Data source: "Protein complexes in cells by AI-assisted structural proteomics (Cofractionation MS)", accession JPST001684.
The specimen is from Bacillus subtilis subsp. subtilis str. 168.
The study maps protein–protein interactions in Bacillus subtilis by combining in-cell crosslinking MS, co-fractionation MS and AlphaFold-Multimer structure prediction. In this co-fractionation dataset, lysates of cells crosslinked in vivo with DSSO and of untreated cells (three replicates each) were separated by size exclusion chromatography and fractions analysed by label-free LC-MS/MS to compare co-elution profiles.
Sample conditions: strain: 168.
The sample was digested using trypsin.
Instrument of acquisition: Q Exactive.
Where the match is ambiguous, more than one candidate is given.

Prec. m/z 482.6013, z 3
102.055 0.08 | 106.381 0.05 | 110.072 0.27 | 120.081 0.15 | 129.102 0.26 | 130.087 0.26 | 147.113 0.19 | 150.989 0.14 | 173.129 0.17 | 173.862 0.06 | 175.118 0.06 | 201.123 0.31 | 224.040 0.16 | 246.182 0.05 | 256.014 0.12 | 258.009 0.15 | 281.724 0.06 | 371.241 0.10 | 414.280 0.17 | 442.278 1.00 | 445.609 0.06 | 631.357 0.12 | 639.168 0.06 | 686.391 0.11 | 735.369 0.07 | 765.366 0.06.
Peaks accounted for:
mz,ion
442.278,b4
110.072,immonium H
129.102,y1-H2O
130.087,y1-NH3
147.113,y1
414.280,a4
120.081,immonium F
631.357,y5
371.241,b3
102.055,immonium E
246.182,y2
Peptide call: RITAPFETHFVK
P(correct): 0.99
PTMs: none; Chemical formula: C68H104N18O17; Monoisotopic mass: 1444.7827 Da; Error: -0.4 ppm; Share of listed intensity explained: 62%; Backbone bonds with an ion: 5 of 11; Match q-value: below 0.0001; From protein: TPR repeat-containing protein YvcD (yvcD, O06968); Neutral mass: 1444.782 Da; Order not shown by the fragments: R1-T3, P5-E7, T8-F10